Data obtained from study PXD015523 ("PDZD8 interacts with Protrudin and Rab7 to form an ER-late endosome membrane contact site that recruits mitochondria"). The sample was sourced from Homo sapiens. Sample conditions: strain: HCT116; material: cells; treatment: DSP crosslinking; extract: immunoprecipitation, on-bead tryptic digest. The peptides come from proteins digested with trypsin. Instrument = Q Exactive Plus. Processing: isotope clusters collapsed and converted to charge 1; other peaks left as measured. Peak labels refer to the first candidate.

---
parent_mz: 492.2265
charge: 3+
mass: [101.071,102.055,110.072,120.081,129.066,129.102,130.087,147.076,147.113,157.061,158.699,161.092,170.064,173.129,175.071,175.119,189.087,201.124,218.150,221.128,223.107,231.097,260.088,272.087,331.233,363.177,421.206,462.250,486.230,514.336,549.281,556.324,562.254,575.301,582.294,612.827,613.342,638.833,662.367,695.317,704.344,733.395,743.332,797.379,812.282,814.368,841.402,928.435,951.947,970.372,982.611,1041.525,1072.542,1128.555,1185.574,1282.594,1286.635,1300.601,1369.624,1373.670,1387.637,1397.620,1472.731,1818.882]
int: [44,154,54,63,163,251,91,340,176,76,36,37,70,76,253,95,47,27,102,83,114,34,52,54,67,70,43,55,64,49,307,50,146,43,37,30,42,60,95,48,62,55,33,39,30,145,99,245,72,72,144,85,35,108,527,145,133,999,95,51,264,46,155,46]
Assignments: 147.113 -> y1 +K, 218.150 -> y2 +A, 331.233 -> y3 +L, 575.301 -> y5 +ED, 704.344 -> y6 +E, 841.402 -> y7 +H, 421.206 -> y7^2+, 928.435 -> y8 +S, 1041.525 -> y9 +L, 1128.555 -> y10 +S, 1185.574 -> y11 +G, 1300.601 -> y12 +D, 1387.637 -> y13 +S, 175.071 -> b2 +SS, 129.102 -> y1-H2O, 130.087 -> y1-NH3, 201.124 -> y2-NH3, 1282.594 -> y12-H2O, 1369.624 -> y13-H2O, 157.061 -> b2-H2O, 272.087 -> b3-H2O, 147.076 -> a2, 260.088 -> int SDG, 102.055 -> imm. E, 110.072 -> imm. H
Candidates:
1) SSDGSLSHEEDLAK, 99%
Mods: none
Formula: C59H95N17O27
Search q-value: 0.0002
From protein: Liprin-alpha-1 (PPFIA1, Q13136)
Location: 238-251
Order taken from the database: E10-D11